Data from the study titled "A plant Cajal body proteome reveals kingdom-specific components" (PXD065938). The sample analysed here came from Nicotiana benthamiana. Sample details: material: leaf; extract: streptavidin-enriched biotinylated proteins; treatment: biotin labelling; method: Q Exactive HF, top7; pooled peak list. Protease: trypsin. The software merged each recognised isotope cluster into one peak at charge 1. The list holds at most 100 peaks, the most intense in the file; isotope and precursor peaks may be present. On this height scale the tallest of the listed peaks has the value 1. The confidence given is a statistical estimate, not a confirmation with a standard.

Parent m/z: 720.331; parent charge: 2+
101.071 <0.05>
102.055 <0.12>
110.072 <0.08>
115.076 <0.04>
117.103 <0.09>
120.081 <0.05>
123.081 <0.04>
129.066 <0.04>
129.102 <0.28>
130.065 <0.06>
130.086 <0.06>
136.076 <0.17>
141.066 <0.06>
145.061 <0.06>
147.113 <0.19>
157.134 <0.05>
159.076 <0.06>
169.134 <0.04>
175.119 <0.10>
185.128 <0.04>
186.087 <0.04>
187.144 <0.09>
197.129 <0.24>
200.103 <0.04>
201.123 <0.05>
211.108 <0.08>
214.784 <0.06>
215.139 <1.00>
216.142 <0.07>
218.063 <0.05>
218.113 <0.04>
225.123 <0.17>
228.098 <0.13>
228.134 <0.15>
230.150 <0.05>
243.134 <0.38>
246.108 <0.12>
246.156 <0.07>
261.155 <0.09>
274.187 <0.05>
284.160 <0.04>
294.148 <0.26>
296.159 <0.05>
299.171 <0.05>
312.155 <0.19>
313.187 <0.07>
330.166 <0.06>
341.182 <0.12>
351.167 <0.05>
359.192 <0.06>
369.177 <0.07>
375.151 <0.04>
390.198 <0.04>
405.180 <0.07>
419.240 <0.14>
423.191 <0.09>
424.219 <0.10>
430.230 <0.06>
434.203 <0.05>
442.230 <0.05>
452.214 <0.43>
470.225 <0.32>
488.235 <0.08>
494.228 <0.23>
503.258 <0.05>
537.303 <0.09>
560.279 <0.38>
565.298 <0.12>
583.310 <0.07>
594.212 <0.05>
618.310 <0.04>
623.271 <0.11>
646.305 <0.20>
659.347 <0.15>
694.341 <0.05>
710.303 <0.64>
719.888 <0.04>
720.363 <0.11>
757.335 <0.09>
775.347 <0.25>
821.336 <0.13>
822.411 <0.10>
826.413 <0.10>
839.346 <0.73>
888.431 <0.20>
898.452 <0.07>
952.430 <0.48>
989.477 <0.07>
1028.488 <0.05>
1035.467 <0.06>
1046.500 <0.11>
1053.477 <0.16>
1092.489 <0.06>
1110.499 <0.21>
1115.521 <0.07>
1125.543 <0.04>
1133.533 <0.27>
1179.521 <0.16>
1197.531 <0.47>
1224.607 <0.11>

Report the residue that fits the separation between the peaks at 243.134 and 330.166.
The residue matching the gap of 87.032 is serine (S), residue mass 87.032.

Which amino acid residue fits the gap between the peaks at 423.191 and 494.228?
The two peaks differ by 71.037; this matches alanine (A), residue mass 71.037.

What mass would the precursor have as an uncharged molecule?
Using (m/z − 1.00728) × 2, the mass is 1438.647 Da.

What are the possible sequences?
ELSGTLESEAEM(ox)K, probability 0.99

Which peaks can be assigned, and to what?
y1 147.113 | y2 294.148 | y3 423.191 | y4 494.228 | y5 623.271 | y6 710.303 | y7 839.346 | y8 952.430 | y9 1053.477 | y10 1110.499 | y11 1197.531 | b2 243.134 | b3 330.166 | b5 488.235 | y1-H2O 129.102 | y1-NH3 130.086 | y2-CH4SO 230.150 | y3-CH4SO 359.192 | y3-H2O 405.180 | y4-CH4SO 430.230 | y6-CH4SO 646.305 | y7-CH4SO 775.347 | y7-H2O 821.336 | y8-CH4SO 888.431 | y9-CH4SO 989.477 | y9-H2O 1035.467 | y10-CH4SO 1046.500 | y10-H2O 1092.489 | y11-CH4SO 1133.533 | y11-H2O 1179.521 | b2-H2O 225.123 | b3-H2O 312.155 | b4-H2O 369.177 | b5-H2O 470.225 | b6-H2O 583.310 | a1 102.055 | a2 215.139 | internal GT-H2O 141.066 | internal SG 145.061 | internal GT 159.076 | internal LS 201.123 | internal SGT-H2O 228.098 | internal SGT 246.108 | a2 isotope 216.142

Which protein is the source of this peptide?
Uncharacterized protein LOC104210539 (LOC104210539, A0A1U7V696, Nicotiana sylvestris), residues 141 to 153 (shared; other genes: 1).

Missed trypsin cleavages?
The peptide contains none.